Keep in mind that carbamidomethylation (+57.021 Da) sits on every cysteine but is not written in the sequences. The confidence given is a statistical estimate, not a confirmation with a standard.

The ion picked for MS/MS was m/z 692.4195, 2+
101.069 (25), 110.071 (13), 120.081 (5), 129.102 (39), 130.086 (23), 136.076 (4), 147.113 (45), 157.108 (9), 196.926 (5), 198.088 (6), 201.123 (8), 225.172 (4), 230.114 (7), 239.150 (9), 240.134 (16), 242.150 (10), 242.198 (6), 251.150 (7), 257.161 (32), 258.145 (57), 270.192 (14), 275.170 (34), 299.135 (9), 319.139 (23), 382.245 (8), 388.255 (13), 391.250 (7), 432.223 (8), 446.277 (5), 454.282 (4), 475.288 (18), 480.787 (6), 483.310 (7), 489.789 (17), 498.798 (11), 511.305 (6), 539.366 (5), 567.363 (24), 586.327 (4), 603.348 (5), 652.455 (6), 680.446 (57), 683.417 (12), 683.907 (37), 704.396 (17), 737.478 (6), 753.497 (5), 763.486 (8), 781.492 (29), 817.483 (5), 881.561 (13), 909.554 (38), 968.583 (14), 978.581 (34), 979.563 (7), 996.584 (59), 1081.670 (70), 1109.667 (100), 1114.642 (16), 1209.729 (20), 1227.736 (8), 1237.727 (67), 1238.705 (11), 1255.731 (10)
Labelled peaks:
| m/z | ion |
|---|---|
| 147.113 | y_1 |
| 275.170 | y_2 |
| 388.255 | y_3 |
| 475.288 | y_4 |
| 603.348 | y_5 |
| 704.396 | y_6 |
| 817.483 | y_7 |
| 1114.642 | y_10 |
| 1227.736 | y_11 |
| 270.192 | b_2 |
| 454.282 | b_4 |
| 567.363 | b_5 |
| 680.446 | b_6 |
| 781.492 | b_7 |
| 391.250 | b_7++ |
| 909.554 | b_8 |
| 996.584 | b_9 |
| 498.798 | b_9++ |
| 1109.667 | b_10 |
| 1237.727 | b_11 |
| 129.102 | y_1-H2O |
| 130.086 | y_1-NH3 |
| 257.161 | y_2-H2O |
| 258.145 | y_2-NH3 |
| 586.327 | y_5-NH3 |
| 1209.729 | y_11-H2O |
| 763.486 | b_7-H2O |
| 382.245 | b_7-H2O++ |
| 446.277 | b_8-H2O++ |
| 978.581 | b_9-H2O |
| 979.563 | b_9-NH3 |
| 489.789 | b_9-H2O++ |
| 242.198 | a_2 |
| 539.366 | a_5 |
| 652.455 | a_6 |
| 753.497 | a_7 |
| 881.561 | a_8 |
| 968.583 | a_9 |
| 1081.670 | a_10 |
| 683.417 | precursor-H2O++ |
| 683.907 | precursor-NH3++ |
| 201.123 | internal SL |
| 230.114 | internal TQ |
| 242.150 | internal LQ |
Best hit: RLPSLLTQSLQK, probability 99%
Molecular formula: C61H110N18O18
Calculated monoisotopic mass: 1382.8245 Da
Precursor error: -0.1 ppm
Explained intensity: 84%
Bond coverage: 10 of 11
Protein: EDC4-like protein pdc1 beta-propeller domain-containing protein (SMACR_04128, A0A8S8ZG54)
Precursor neutral mass: 1382.824 Da

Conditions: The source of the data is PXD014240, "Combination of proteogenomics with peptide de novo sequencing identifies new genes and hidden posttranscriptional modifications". The sample is from Sordaria macrospora. Proteins were cut into peptides with trypsin.